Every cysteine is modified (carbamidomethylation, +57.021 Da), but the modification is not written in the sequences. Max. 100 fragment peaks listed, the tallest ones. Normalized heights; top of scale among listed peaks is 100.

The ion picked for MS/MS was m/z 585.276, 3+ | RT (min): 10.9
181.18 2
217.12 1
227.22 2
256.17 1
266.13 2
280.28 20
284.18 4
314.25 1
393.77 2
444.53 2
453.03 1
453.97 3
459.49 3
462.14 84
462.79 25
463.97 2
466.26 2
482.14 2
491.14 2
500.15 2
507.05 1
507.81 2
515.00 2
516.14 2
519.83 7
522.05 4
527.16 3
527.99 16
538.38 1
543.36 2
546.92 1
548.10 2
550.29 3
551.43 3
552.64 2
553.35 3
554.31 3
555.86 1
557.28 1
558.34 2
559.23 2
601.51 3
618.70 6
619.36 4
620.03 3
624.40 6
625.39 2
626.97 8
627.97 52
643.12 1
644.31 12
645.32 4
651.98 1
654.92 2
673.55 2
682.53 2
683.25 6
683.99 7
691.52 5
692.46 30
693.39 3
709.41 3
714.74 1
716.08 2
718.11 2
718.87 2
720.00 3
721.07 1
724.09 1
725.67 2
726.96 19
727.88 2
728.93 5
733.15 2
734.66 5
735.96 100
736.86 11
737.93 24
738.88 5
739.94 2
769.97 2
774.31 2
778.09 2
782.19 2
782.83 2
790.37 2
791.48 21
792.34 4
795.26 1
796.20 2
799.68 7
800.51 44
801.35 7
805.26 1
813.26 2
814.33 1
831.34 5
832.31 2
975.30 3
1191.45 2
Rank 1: GPESESEDHR[+6.0201]ASGEVR[+6.0201] [near certain, 99%]
Mods: a heavy SILAC label on R10 and a heavy SILAC label on R16
Chemical formula: C56[13C]12H108N24O30
Backbone bonds with an ion: 10 of 15
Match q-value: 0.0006
Source protein: DNA-dependent protein kinase catalytic subunit (PRKDC, P78527)
Position in protein: 500-515
Organism: Homo sapiens
Residues the ladder does not order: G1-P2, S6-E7, S12-E14, V15-R16
Fragment ions:
280.28  y2
284.18  b3
393.77  y7^2+
462.14  y8^2+ or y12^3+
482.14  b5-H2O
519.83  y9^2+
527.99  y14-H2O^3+
553.35  y5
601.51  b11^2+
624.40  y6
625.39  y6 isotope
627.97  y11^2+
692.46  y12^2+
726.96  y13-H2O^2+
735.96  y13^2+
737.93  b14^2+
791.48  y14-H2O^2+
800.51  y14^2+
831.34  b8
832.31  b8 isotope

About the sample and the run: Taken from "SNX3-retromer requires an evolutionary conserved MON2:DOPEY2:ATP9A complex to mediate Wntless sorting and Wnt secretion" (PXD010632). Species: Homo sapiens. The study identifies interaction partners of the retromer-associated sorting nexin SNX3 in human cells to understand how SNX3-retromer sorts the Wnt chaperone Wntless. GFP, GFP-SNX3 and GFP-SNX12 expressing RPE-1 cells were SILAC-labelled, immunoisolated with GFP traps, pooled and analysed together in one multiplexed LC-MS/MS dataset. Experimental condition: strain: RPE-1; material: cell lysate; extract: GFP nanotrap immunoprecipitation; silac channels: GFP (light), GFP-SNX3 (medium), GFP-SNX12 (heavy). The enzyme used for digestion was trypsin. Instrument and fragmentation method: LTQ Orbitrap Velos, CID. MS2 resolution: low (0.5 m/z tolerance).